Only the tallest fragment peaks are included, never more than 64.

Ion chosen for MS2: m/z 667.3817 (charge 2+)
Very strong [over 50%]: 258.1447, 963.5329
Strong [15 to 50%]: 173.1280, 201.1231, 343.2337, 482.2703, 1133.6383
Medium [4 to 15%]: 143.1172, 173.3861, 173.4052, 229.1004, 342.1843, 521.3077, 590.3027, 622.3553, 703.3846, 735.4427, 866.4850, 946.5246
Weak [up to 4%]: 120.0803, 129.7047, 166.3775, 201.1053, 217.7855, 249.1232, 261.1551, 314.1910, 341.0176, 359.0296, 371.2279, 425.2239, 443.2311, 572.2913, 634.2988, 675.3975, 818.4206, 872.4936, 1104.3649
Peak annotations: 963.5329 y8; 258.1447 b3; 173.1280 a2; 482.2703 y8++; 343.2337 a4; 201.1231 b2; 1133.6383 y10; 703.3846 internal-PMITFL; 622.3553 y5; 735.4427 y6; 590.3027 internal-PMITF; 866.4850 y7; 342.1843 internal-LPM; 521.3077 y4; 229.1004 internal-PM; 371.2279 b4; 261.1551 y2; 443.2311 internal-PMIT; 201.1053 internal-PM-CO; 249.1232 internal-TF; 120.0803 immonium F
Best match: SLGLPMITFLNK - 99%
Modified residues: none
Chemical formula: C62H104N14O16S
Calculated monoisotopic mass: 1332.7475 Da
Bonds covered: 8 of 11
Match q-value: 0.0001
Observed mass: 1332.749 Da
Order not shown by the fragments: S1-L2, F9-L10, N11-K12

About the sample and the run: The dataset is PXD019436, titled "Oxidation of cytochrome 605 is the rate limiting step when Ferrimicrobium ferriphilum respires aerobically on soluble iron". Species sampled: Ferrimicrobium acidiphilum DSM 19497. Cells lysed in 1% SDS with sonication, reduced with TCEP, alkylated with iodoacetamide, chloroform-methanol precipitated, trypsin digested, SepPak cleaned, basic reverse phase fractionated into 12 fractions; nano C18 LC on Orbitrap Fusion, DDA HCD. Protease for the digest: trypsin. How were the spectra acquired? On Orbitrap Fusion, using HCD.